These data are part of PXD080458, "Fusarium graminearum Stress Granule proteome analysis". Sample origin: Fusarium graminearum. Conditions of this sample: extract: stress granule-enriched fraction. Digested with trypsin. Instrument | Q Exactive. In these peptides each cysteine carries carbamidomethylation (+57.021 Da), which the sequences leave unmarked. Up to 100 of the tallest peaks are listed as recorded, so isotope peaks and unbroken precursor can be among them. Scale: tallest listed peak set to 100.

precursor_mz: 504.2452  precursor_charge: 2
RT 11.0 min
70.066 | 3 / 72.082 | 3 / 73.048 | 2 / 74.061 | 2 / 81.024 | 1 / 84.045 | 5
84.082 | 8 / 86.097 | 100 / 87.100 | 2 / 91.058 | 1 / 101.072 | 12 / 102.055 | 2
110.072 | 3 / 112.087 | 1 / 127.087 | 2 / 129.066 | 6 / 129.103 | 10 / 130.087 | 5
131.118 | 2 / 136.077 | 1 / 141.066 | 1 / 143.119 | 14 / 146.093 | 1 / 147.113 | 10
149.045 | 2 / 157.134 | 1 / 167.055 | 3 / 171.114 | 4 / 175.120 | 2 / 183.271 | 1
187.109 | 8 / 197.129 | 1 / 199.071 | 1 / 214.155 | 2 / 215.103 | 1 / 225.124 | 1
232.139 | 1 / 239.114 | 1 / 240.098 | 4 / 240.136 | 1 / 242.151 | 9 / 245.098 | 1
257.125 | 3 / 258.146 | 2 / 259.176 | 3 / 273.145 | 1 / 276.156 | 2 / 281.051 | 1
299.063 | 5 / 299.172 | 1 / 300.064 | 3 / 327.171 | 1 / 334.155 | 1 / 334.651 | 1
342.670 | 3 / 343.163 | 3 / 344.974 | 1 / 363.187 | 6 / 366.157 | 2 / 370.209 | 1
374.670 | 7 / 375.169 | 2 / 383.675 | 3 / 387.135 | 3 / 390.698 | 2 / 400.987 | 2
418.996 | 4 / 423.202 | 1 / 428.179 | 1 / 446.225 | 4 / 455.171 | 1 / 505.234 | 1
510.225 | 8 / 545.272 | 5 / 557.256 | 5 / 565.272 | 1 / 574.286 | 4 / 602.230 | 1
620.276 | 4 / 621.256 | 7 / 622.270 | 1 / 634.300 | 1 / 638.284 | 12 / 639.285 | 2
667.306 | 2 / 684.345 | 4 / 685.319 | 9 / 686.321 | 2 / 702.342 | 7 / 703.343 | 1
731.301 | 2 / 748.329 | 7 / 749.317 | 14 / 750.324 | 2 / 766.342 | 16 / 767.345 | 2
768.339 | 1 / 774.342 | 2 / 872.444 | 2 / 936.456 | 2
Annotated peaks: y1 147.113 | y2 276.156 | y3 363.187 | y4 510.225 | y5 638.284 | y6 766.342 | y6++ 383.675 | y8 936.456 | b2 129.066 | b3 242.151 | b4 370.209 | y1-H2O 129.103 | y1-NH3 130.087 | y2-H2O 258.146 | y4-CH4SO 446.225 | y5-CH4SO 574.286 | y5-H2O 620.276 | y5-NH3 621.256 | y6-CH4SO 702.342 | y6-H2O 748.329 | y6-NH3 749.317 | y6-H2O++ 374.670 | a2 101.072 | a3 214.155 | int. GI-CO 143.119 | int. GI 171.114 | int. QQ 257.125 | int. GIQ 299.172 | immonium E-H2O 84.045 | immonium K-NH3 84.082 | immonium L/I 86.097 | immonium E 102.055 | immonium L/I 13C 87.100 | y6-H2O++ 13C 375.169 | y5 13C 639.285 | y6-CH4SO 13C 703.343 | y6-NH3 13C 750.324 | y6 13C 767.345
Sequence: AGIQQM(ox)SEK (confidence 0.99)
PTMs: oxidation on M6
Molecular formula: C40H70N12O16S
Mass error: +0.5 ppm
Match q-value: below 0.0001
Protein: Casein kinase II subunit beta (FUG_LOCUS517, A0A2H3G8I3)
Position in protein: 122-130
Order not shown by the fragments: none